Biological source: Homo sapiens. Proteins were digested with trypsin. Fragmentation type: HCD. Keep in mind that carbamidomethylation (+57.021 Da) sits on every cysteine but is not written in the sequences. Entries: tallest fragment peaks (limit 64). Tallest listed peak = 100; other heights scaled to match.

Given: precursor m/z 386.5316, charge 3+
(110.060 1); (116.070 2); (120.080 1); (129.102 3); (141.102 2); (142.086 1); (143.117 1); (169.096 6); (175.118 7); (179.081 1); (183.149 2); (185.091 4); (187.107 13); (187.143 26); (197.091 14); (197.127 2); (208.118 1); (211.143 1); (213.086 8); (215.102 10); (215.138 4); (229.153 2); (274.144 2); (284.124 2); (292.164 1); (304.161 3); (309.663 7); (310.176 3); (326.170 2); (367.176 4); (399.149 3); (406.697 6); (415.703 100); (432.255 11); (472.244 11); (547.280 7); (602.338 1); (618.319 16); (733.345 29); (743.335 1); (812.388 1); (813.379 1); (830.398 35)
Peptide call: [Acetyl]-ATLPDADKER
Probability correct: 99%
Other possibilities: -
Modified residues: acetylation on the N-terminus
Elemental formula: C48H80N14O19
Mass error: +0.5 ppm
Bond coverage: 8 of 9
Protein match: Alpha-actinin-1 (ACTN1, P12814)
Position in protein: 556-565
Order taken from the database: A1-T2
Interpreted peaks: 415.703 (y7^2+); 830.398 (y7); 733.345 (y6); 187.143 (internal-TL-28); 618.319 (y5); 197.091 (b2-18); 187.107 (a2); 472.244 (y8^2+); 432.255 (y3); 215.102 (b2); 213.086 (internal-PD); 175.118 (y1); 547.280 (y4); 309.663 (y5^2+); 406.697 (y7-18^2+); 185.091 (internal-PD-28); 367.176 (y6^2+); 215.138 (internal-TL); 304.161 (y2); 399.149 (internal-PDAD); 310.176 (b3-18); 197.127 (internal-TL-18); 274.144 (y4^2+); 183.149 (internal-LP-28); 284.124 (internal-PDA); 326.170 (internal-LPD); 208.118 (y3-17^2+); 813.379 (y7-17); 812.388 (y7-18); 211.143 (internal-LP)